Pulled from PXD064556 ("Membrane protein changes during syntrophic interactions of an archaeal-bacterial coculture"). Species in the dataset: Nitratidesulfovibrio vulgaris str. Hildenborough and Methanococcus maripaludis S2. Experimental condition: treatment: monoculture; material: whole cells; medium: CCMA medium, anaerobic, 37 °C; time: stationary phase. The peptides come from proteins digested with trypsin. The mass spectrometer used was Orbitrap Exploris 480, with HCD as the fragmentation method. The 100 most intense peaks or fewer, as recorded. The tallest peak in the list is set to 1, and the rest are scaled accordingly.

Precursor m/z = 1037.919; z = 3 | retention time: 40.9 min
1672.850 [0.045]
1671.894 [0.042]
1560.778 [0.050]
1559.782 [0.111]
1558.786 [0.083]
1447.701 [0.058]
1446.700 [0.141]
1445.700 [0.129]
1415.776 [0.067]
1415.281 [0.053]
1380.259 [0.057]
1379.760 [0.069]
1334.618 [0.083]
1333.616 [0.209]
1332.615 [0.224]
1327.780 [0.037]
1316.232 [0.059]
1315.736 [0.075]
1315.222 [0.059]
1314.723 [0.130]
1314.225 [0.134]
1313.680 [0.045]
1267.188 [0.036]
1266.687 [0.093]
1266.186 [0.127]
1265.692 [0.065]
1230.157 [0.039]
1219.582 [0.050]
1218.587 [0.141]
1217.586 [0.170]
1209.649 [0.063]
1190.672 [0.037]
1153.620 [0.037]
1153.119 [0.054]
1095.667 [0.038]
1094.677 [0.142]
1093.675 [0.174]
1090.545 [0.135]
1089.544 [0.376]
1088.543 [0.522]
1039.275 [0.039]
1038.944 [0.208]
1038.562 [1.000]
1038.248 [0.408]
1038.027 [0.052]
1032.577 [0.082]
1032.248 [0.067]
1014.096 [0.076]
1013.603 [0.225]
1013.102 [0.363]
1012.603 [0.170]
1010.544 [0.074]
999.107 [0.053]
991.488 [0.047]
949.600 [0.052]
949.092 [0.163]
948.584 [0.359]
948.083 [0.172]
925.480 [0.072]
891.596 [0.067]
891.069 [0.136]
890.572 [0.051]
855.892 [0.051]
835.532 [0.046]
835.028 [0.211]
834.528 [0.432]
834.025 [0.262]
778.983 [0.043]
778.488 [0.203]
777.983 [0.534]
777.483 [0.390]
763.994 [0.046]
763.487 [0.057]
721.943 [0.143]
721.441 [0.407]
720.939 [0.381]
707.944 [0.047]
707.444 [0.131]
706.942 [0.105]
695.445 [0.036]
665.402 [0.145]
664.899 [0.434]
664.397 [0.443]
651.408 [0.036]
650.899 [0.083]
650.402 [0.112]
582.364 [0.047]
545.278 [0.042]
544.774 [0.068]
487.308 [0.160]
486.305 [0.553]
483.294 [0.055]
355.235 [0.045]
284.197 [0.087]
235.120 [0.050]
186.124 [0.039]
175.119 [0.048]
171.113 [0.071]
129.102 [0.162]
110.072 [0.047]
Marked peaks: 175.119: y1 +R, 486.305: y4 +PIT, 991.488: y9, 1088.543: y10 +P, 544.774: y10(2+), 1217.586: y11 +E, 1332.615: y12 +D, 1445.700: y13 +L, 1558.786: y14 +L, 1265.692: y22(2+), 171.113: b2 +VA, 284.197: b3 +L, 355.235: b4 +A, 483.294: b5 +Q, 582.364: b6 +V, 695.445: b7 +L, 1093.675: b10 +IRE, 1327.780: b12 +PH, 664.397: b12(2+), 720.939: b13(2+) +L, 777.483: b14(2+) +I, 834.025: b15(2+) +L, 890.572: b16(2+) +L, 948.083: b17(2+) +D, 1012.603: b18(2+) +E, 186.124: y3-H2O(2+), 1032.248: parent-NH3(3+), 235.120: internal-PH, 110.072: immonium H, 487.308: y4 iso1, 545.278: y10(2+) iso1, 664.899: b12(2+) iso1, 665.402: b12(2+) iso2, 721.441: b13(2+) iso1, 721.943: b13(2+) iso2, 777.983: b14(2+) iso1, 778.488: b14(2+) iso2, 778.983: b14(2+) iso3, 834.528: b15(2+) iso1, 835.028: b15(2+) iso2, 835.532: b15(2+) iso3, 948.584: b17(2+) iso1, 949.092: b17(2+) iso2, 949.600: b17(2+) iso3, 1013.102: b18(2+) iso1, 1013.603: b18(2+) iso2, 1014.096: b18(2+) iso3, 1032.577: parent-NH3(3+) iso1, 1089.544: y10 iso1, 1090.545: y10 iso2, 1094.677: b10 iso1, 1218.587: y11 iso1, 1219.582: y11 iso2, 1266.186: y22(2+) iso1, 1266.687: y22(2+) iso2, 1267.188: y22(2+) iso3, 1333.616: y12 iso1, 1334.618: y12 iso2, 1446.700: y13 iso1, 1447.701: y13 iso2, 1559.782: y14 iso1, 1560.778: y14 iso2
Rank 1: VALAQVLIREPHLILLDEPTGTMDPITR (99%)
Formula: C139H235N37O41S
Explained intensity: 72%
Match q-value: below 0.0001
From protein: Methyl coenzyme M reductase, component A2 (atwA, Q6LZK7)
Protein positions: 437-464
Taxon: Methanococcus maripaludis
Measured neutral mass: 3110.735 Da
Order not fixed by the main ion series: V1-A2, I8-E10, P11-H12, T20-D24, P25-T27